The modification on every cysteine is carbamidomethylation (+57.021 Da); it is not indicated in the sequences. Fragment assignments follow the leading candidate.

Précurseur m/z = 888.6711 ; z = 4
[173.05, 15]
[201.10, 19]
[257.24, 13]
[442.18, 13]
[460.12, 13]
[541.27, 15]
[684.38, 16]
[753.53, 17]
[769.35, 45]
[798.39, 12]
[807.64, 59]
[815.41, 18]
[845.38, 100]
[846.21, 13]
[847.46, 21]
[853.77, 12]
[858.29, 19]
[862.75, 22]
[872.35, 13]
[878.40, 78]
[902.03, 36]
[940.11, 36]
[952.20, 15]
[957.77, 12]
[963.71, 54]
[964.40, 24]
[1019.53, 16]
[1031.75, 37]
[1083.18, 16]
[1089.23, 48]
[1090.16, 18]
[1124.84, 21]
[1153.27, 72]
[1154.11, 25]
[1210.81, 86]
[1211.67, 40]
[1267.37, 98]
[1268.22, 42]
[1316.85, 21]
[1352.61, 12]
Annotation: -
Candidate sequences: unknown
Neutral mass: 3550.655 Da

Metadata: The sample derives from Mus musculus. The protease here was trypsin. Spectra were acquired by HCD fragmentation; the instrument was Orbitrap Fusion ETD. Low-resolution MS/MS; allow 0.5 m/z on fragment masses.